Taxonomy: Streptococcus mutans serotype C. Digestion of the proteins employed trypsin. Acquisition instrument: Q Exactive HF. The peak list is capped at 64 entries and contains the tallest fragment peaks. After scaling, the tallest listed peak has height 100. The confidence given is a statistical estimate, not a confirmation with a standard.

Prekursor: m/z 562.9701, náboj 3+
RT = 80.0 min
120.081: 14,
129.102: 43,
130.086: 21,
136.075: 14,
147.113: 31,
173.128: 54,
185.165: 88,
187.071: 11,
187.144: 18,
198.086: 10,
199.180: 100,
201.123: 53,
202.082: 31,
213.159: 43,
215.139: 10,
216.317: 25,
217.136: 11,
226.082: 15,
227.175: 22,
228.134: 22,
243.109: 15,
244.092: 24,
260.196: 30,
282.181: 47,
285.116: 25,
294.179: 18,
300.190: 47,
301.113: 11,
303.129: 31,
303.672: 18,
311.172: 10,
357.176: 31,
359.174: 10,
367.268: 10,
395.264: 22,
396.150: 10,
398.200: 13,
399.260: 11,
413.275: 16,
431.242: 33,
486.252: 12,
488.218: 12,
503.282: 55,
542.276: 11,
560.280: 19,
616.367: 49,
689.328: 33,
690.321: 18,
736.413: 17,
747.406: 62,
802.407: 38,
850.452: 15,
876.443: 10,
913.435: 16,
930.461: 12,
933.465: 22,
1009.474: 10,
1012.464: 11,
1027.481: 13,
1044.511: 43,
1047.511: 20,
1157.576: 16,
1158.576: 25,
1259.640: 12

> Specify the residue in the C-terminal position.
Lysine, symbol K.

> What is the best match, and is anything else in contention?
IVSLVQNGEMINELK [strong]

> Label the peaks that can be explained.
y1-18 (129.102), y1-17 (130.086), y1 (147.113), a2 (185.165), b2 (213.159), y2 (260.196), b3-18 (282.181), b3 (300.190), int(NGE) (301.113), int(INE) (357.176), int(MIN) (359.174), b4-18 (395.264), int(VSLV) (399.260), b4 (413.275), y4-17 (486.252), int(EMIN) (488.218), y4 (503.282), y5 (616.367), y6 (747.406), y7 (876.443), y8 (933.465), y9 (1047.511)
Probably mixed in: LLSNTLNQLEEHFK (3+), giving b2 (227.175), y2 (294.179), y3 (431.242), y4 (560.280), y5 (689.328), y6 (802.407), y7 (930.461), y8 (1044.511)